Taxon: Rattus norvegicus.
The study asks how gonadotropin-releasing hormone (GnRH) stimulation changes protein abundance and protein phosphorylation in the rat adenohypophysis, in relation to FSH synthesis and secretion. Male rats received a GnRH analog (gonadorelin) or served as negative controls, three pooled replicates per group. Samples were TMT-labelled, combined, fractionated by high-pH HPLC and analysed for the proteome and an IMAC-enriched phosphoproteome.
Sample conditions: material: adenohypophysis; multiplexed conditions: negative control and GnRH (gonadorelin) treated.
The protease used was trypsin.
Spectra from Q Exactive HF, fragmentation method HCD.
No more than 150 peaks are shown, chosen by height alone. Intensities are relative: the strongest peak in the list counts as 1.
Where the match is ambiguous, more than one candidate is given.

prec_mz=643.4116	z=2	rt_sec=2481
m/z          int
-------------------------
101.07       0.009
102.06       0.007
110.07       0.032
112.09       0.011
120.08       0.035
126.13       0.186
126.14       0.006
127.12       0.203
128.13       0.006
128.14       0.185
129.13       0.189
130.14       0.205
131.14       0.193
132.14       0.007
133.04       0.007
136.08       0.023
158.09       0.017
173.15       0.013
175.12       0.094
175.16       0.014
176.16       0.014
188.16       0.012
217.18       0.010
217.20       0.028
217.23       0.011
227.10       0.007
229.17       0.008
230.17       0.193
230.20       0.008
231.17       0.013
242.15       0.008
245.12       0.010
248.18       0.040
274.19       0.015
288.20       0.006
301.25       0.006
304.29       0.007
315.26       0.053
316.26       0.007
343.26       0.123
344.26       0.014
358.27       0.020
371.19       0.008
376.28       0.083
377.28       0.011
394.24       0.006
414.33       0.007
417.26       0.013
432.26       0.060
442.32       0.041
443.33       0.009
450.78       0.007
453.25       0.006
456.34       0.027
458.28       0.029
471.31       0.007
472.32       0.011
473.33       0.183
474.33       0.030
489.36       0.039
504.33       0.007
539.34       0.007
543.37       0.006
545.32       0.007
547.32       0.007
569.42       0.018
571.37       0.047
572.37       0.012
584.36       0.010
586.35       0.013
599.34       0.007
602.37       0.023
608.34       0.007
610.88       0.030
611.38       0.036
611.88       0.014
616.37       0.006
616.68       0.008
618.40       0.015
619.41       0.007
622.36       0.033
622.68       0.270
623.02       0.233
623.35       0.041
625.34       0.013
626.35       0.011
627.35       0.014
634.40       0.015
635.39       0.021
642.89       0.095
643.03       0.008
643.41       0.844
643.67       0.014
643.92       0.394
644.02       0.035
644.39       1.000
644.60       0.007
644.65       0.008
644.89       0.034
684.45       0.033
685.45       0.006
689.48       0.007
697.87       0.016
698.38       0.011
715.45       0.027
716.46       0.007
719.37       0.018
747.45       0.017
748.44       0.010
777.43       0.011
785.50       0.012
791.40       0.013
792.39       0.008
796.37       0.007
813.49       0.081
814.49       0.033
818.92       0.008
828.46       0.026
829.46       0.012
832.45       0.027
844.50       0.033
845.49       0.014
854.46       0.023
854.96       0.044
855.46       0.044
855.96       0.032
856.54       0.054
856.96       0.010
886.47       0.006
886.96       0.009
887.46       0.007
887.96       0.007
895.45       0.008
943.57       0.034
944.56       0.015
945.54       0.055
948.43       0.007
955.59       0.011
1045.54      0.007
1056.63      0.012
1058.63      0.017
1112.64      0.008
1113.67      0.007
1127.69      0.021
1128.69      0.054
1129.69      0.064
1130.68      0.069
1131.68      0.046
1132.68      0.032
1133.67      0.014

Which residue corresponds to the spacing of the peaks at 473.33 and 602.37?
Gap: 129.04 | Match: glutamate (E) | Residue mass: 129.04

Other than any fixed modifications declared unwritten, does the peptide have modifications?
Yes, this peptide carries a TMT 6/10/11-plex tag on the N-terminus and a TMT 6/10/11-plex tag on K7.

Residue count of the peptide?
Number of residues: 7.

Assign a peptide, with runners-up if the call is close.
[+229.1629]-LVELEPK[+229.1629], probability 0.99

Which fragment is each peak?
y1 376.28, y2 473.33, y3 602.37, y4 715.45, y5 844.50, y6 943.57, b1 343.26, b2 442.32, b3 571.37, b4 684.45, b5 813.49, y1-H2O 358.27, y3-H2O 584.36, a1 315.26, a2 414.33, a3 543.37, a5 785.50, prec-H2O++ 634.40, prec++ 643.41, imm E 102.06, intact tag 230.17, tag reporter 126.13, tag reporter 127.12, tag reporter 128.13, tag reporter 128.14, tag reporter 129.13, tag reporter 130.14, tag reporter 131.14, tag reporter isotope 132.14, intact tag isotope 231.17, a1 isotope 316.26, b1 isotope 344.26, y1 isotope 377.28, b2 isotope 443.33, y2 isotope 474.33, b3 isotope 572.37, prec++ isotope 643.92, b4 isotope 685.45, y4 isotope 716.46, b5 isotope 814.49, y5 isotope 845.49

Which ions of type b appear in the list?
b1, b2, b3, b4 and b5.

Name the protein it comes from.
Endosomal transmembrane epsin interactor 2 (Entrep2, A0ABK0LRU4), residues 116 to 122; it is shared, with other genes numbering 2.